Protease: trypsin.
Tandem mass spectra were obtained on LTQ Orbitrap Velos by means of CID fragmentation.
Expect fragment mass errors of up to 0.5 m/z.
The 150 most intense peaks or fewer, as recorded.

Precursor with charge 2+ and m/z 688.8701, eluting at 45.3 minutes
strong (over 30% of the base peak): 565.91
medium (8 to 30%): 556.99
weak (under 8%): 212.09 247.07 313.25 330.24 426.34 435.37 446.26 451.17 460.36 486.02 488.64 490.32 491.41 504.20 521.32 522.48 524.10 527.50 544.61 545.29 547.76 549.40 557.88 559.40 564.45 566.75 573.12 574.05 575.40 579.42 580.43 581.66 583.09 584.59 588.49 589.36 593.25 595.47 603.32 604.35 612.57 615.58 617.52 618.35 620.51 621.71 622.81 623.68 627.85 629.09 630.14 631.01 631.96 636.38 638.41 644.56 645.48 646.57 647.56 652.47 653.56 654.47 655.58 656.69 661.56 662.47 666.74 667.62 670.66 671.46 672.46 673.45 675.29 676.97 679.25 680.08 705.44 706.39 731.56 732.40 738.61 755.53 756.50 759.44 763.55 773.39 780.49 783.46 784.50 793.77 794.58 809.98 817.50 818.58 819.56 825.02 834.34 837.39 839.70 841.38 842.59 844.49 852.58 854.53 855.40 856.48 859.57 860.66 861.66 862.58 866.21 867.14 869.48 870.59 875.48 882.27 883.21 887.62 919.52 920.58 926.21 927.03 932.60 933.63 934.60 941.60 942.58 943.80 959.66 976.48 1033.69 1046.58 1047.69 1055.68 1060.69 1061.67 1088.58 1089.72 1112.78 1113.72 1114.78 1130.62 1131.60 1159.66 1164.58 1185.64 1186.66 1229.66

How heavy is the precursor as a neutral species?
Multiplying (m/z − 1.00728) by 2 gives a neutral mass of 1375.726 Da.

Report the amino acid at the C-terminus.
Arginine, R.

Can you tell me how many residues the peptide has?
The peptide has 12 residues.

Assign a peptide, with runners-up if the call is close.
FVPNTLTNPAFR (near certain, 99%)

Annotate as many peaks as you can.
490.32 (y4), 705.44 (y6), 818.58 (y7), 1130.62 (y10), 565.91 (y10++), 672.46 (b6), 556.99 (y10-H2O++), 491.41 (y4 13C), 673.45 (b6 13C), 706.39 (y6 13C), 819.56 (y7 13C), 1131.60 (y10 13C)